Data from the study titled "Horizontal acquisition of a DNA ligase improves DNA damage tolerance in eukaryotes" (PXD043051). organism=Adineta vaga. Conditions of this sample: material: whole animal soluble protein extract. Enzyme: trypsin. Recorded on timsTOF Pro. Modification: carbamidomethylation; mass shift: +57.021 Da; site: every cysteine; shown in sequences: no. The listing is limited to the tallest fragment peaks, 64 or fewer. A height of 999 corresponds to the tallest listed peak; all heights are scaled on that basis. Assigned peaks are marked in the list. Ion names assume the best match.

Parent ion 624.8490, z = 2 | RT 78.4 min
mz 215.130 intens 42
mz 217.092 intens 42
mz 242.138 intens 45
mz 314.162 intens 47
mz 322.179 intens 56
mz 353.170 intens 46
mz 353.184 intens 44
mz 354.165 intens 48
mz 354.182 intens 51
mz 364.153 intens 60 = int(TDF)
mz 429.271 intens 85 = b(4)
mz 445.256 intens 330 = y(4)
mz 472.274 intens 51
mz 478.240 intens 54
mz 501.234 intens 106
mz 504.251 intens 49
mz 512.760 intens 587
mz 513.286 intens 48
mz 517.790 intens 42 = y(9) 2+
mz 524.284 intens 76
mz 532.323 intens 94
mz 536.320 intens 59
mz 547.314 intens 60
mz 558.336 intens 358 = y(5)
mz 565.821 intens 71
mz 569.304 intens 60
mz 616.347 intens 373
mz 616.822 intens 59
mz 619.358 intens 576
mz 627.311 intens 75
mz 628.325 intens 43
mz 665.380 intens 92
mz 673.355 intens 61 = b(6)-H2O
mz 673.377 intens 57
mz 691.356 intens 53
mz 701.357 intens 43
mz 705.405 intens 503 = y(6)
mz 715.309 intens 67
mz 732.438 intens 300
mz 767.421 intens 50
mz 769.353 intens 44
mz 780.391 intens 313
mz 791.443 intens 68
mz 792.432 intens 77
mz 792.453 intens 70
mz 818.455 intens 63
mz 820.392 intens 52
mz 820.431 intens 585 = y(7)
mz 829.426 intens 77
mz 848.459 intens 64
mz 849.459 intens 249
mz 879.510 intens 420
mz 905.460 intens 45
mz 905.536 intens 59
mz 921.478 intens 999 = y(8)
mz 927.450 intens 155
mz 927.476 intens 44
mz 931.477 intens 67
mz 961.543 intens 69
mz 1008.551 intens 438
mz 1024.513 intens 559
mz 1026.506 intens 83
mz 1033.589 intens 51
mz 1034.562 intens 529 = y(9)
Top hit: TLLTDFIGNVR
Confidence in the match: 99%
Modified residues: none
Molecular formula: C56H93N15O17
Theoretical neutral mass: 1247.6874 Da
Mass error: -3.2 ppm
Matched intensity: 35%
Bond coverage: 6 of 10
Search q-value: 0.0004
Another precursor seems to contribute: QLEFISFPIR/2 at m/z 625.35, with y(4) 532.323, y(5) 619.358, y(6) 732.438, y(7) 879.510, y(8) 1008.551